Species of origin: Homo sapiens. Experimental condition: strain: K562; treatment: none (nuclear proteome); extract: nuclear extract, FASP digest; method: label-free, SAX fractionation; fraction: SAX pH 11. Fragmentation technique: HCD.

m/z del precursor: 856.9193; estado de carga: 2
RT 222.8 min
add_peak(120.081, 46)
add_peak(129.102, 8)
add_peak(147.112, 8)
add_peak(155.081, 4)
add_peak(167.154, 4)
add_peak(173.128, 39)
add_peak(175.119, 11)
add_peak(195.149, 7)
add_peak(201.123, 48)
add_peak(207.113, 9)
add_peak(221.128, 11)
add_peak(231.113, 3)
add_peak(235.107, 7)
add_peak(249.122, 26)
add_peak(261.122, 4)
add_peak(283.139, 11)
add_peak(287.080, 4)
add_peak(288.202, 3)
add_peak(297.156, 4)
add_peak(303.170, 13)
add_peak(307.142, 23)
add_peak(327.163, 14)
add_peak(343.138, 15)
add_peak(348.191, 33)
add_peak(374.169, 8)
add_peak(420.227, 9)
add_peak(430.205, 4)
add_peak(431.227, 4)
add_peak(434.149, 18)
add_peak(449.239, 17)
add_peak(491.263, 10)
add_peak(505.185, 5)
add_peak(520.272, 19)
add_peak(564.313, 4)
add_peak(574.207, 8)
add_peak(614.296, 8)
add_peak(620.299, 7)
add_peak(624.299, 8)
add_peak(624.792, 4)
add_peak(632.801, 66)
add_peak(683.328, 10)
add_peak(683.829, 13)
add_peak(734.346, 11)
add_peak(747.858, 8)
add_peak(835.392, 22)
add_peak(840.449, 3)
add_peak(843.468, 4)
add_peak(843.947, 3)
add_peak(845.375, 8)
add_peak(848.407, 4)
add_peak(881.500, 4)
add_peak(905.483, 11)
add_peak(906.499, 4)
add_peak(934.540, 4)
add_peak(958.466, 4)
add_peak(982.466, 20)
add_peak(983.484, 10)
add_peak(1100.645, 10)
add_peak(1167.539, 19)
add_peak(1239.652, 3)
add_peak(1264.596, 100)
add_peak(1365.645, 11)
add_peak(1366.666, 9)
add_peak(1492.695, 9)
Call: SLFTPGQFTNEALC(+57.02)K
Estimated probability: 99%
Runners-up: none close
Modifications: carbamidomethylation on C14
Elemental formula: C76H117N19O24S
Calculated monoisotopic mass: 1711.8240 Da
Order taken from the database: S1-L2, G6-Q7
What each peak is:
120.081: F immonium
129.102: y1-H2O
147.112: y1
155.081: PG internal
173.128: a2
201.123: b2
221.128: FT-CO internal
231.113: FT-H2O internal
249.122: FT internal
283.139: PGQ internal
307.142: y2
348.191: b3
420.227: y3
430.205: PGQF internal
431.227: b4-H2O
449.239: b4
491.263: y4
620.299: y5
632.801: y11²⁺
683.328: y12²⁺
683.829: y12²⁺ 13C
734.346: y6
747.858: y13-H2O²⁺
835.392: y7
848.407: parent-NH3²⁺
982.466: y8
1167.539: y10
1264.596: y11
1365.645: y12